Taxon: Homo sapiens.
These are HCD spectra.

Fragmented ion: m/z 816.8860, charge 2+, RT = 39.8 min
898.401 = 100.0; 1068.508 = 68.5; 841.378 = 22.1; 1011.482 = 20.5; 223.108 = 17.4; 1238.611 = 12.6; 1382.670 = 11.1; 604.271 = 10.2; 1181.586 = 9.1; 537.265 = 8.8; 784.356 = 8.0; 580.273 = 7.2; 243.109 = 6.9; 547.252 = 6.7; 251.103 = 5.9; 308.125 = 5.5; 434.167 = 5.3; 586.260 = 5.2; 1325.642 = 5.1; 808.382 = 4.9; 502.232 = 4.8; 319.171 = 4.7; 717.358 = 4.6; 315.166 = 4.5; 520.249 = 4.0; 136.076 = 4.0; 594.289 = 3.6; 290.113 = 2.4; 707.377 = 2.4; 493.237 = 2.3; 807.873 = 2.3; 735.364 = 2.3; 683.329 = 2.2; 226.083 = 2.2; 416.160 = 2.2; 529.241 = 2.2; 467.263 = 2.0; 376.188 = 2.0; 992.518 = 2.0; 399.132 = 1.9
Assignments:
* 319.171 = y_3 +SGR
* 493.237 = y_5 +SS
* 580.273 = y_6 +S
* 784.356 = y_8 +GF
* 841.378 = y_9 +G
* 898.401 = y_10 +G
* 1011.482 = y_11 +I
* 1068.508 = y_12 +G
* 1181.586 = y_13 +L
* 1238.611 = y_14 +G
* 1325.642 = y_15 +S
* 1382.670 = y_16 +G
* 251.103 = b_2 +SY
* 308.125 = b_3 +G
* 735.364 = b_8
* 683.329 = y_16-NH3++
* 290.113 = b_3-H2O
* 434.167 = b_5-H2O
* 547.252 = b_6-H2O
* 604.271 = b_7-H2O
* 717.358 = b_8-H2O
* 223.108 = a_2
* 807.873 = parent-H2O++
* 808.382 = parent-NH3++
* 315.166 = internal GSGL
* 136.076 = imm. Y
Best candidate: SYGSGLGIGGGFSSSSGR (confident, 99%)
Modified residues: none; Chemical formula: C68H105N21O26; Monoisotopic mass: 1631.7540 Da; Intensity explained: 87%; Cleavages seen: 12 of 17; From protein: Keratin, type II cytoskeletal 6C (KRT6C, P48668); Organism: Homo sapiens; Measured neutral mass: 1631.757 Da